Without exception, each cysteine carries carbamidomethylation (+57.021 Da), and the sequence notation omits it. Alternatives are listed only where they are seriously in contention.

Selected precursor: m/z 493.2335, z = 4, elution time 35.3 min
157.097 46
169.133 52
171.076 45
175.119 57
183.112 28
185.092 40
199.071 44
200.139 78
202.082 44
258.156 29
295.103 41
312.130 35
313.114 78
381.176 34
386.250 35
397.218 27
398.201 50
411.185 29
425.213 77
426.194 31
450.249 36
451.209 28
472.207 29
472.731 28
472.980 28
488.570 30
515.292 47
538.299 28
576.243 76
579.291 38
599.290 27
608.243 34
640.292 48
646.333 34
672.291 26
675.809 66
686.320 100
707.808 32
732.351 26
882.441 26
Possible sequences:
1) QSNILAKMNDEM(ox)EKM(ox)R, probability 55%
2) QSNILAKM(ox)NDEMEKM(ox)R, probability 35%
Observed mass: 1968.905 Da
Identified fragments, taking the likeliest candidate:
* 175.119 = y1
* 199.071 = b2-NH3
* 258.156 = y2-CH4SO
* 312.130 = b3-H2O
* 313.114 = b3-NH3
* 386.250 = y3-CH4SO
* 425.213 = b4-H2O
* 426.194 = b4-NH3
* 450.249 = y3
* 472.207 = y11+++
* 515.292 = y4-CH4SO
* 538.299 = b5-H2O
* 576.243 = y9-CH4SO++
* 579.291 = y4
* 608.243 = y9++
* 640.292 = y10-CH4SO++
* 672.291 = y10++
* 675.809 = y11-CH4SO++
* 707.808 = y11++

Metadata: Organisms in this study: Homo sapiens and Doryteuthis pealeii. The sample was digested using trypsin. The peptide ions were fragmented by HCD; the mass spectrometer was Orbitrap Exploris 480.